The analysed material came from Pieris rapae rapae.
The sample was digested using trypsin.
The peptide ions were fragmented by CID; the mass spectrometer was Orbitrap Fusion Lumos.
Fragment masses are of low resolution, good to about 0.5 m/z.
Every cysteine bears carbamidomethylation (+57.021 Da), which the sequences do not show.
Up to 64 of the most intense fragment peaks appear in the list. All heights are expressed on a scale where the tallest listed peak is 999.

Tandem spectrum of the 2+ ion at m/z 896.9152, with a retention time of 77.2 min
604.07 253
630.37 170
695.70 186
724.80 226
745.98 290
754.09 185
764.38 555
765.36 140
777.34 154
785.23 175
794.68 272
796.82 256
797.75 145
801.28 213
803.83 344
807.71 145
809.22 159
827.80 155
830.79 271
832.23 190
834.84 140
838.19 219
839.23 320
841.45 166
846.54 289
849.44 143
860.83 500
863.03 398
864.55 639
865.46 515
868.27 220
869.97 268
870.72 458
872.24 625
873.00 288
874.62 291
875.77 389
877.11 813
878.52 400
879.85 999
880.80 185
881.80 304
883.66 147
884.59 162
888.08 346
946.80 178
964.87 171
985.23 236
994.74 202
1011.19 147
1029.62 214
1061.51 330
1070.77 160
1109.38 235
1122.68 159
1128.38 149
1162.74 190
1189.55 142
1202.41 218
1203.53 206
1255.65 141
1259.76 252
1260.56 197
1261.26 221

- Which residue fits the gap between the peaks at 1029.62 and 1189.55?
  A gap of 159.93 fits cysteine (C) with carbamidomethylation, residue mass 160.03.

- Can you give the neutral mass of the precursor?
  Neutral mass: 1791.816 Da; formula: (m/z − 1.00728) × 2.

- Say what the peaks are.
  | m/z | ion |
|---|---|
| 604.07 | y5 |
| 764.38 | y6 |
| 877.11 | y7 |
| 1202.41 | y10 |
| 630.37 | y11^2 |
| 1029.62 | b10 |
| 1189.55 | b11 |
| 785.23 | b8-H2O |
| 888.08 | precursor-H2O^2 |
| 765.36 | y6 13C |
| 1203.53 | y10 13C |

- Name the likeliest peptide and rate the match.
  GFITDGPDIICPECAK
Reliability: firm, 99%

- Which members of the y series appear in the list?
  y5, y6, y7, y10 and y11.

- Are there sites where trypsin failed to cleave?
  Zero missed sites.